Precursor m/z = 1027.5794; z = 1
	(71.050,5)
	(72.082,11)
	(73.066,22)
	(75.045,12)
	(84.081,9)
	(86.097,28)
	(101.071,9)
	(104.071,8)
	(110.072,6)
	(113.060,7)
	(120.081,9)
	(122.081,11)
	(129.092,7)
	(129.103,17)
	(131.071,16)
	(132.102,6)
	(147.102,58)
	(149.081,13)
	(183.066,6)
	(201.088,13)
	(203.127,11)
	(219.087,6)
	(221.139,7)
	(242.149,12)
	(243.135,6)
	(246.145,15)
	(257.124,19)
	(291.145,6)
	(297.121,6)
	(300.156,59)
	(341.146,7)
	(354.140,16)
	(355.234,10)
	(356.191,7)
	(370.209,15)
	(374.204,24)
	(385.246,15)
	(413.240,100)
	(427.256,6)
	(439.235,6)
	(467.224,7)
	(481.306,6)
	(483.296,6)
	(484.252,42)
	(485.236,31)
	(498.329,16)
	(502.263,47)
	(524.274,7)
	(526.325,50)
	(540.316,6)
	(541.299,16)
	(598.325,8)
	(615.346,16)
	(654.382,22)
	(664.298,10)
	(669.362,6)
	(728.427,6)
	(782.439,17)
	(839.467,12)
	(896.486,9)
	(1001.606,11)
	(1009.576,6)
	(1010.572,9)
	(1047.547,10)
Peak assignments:
132.102,y1 +L
246.145,y3 +GG
374.204,y4 +Q
502.263,y5 +Q
615.346,y6 +I
728.427,y7 +L
201.088,b2 +AE
300.156,b3 +V
413.240,b4 +L
526.325,b5 +I
654.382,b6 +Q
782.439,b7 +Q
839.467,b8 +G
896.486,b9 +G
356.191,y4-H2O
485.236,y5-NH3
598.325,y6-NH3
385.246,a4
498.329,a5
1009.576,precursor-H2O
242.149,internal-IQ
257.124,internal-QQ
355.234,internal-LIQ
370.209,internal-IQQ
483.296,internal-LIQQ
72.082,imm(V)
86.097,imm(L/I)
101.071,imm(Q)
Top candidate: AEVLIQQGGL
How sure: secure
Mass error: +1.1 ppm
Matched intensity: 59%
Bonds covered: 8 of 9
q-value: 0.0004
Protein's organism: Homo sapiens
Order taken from the database: A1-E2

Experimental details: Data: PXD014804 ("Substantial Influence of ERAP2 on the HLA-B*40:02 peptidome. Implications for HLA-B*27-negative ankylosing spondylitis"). The sample material stems from Homo sapiens. Sample details: strain: HMy2.C1R transfected with HLA-B*40:02; material: B lymphoblastoid cells; extract: HLA class I-bound peptides (W6/32 immunoaffinity, acid elution). The peptides under study were measured in the absence of a protease digestion step. Mass spectrometer: Q Exactive. Fragmentation method: HCD.